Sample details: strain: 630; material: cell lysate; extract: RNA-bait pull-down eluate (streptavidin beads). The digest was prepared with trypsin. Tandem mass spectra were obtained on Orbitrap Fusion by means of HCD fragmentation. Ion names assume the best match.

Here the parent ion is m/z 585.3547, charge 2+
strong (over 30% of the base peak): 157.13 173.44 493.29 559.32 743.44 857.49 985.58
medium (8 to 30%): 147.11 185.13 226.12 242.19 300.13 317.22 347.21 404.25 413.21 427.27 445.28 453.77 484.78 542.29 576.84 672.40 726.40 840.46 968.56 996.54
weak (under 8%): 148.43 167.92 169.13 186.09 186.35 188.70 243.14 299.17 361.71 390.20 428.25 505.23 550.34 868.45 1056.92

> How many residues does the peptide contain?
11 residues in total.

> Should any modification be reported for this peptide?
Modifications to report: none.

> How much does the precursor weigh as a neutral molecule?
1168.695 Da, calculated as (m/z − 1.00728) × 2.

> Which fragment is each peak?
147.11 -> y1 +K; 317.22 -> y3 +GI; 445.28 -> y4 +Q; 559.32 -> y5 +N; 672.40 -> y6 +I; 743.44 -> y7 +A; 857.49 -> y8 +N; 985.58 -> y9 +K; 493.29 -> y9++; 185.13 -> b2 +AI; 427.27 -> b4 +KN; 242.19 -> y2-H2O; 428.25 -> y4-NH3; 542.29 -> y5-NH3; 840.46 -> y8-NH3; 968.56 -> y9-NH3; 484.78 -> y9-NH3++; 157.13 -> a2; 576.84 -> precursor-NH3++; 186.09 -> int. NA; 243.14 -> int. KN; 299.17 -> int. NAI; 300.13 -> int. NQG; 413.21 -> int. NAIN

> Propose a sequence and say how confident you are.
AIKNAINQGIK [0.99]

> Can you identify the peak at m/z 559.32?
For m/z 559.32, the assignment is y5: the last 5 residues (NQGIK), charge 1+.

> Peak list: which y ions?
y1, y3, y4, y5, y6, y7, y8 and y9.